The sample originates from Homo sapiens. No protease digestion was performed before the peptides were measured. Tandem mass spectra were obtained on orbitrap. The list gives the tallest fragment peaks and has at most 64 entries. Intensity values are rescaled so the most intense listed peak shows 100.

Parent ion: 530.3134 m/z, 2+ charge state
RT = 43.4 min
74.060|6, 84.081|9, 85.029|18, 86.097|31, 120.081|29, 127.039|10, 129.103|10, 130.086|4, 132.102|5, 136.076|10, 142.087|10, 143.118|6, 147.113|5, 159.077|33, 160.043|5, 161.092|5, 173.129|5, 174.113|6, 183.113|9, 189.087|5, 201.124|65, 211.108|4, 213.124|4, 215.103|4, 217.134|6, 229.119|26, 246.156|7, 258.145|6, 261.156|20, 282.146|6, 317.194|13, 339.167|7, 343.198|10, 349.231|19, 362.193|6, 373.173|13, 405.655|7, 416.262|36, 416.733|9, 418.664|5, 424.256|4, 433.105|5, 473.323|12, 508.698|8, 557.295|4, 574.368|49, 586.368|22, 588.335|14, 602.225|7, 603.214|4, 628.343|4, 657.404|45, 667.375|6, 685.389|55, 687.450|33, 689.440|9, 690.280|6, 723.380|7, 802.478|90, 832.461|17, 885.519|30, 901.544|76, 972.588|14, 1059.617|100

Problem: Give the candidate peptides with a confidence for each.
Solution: SAVDITKVAR
ID confidence: 0.99

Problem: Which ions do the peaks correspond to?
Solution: {"immonium T": 74.060, "immonium K-NH3": 84.081, "immonium L/I": 86.097, "b2": 159.077, "y2": 246.156, "b3": 258.145, "b4": 373.173, "y4": 473.323, "y5": 574.368, "y6": 687.450, "y7": 802.478, "y8": 901.544, "y9": 972.588, "prec": 1059.617}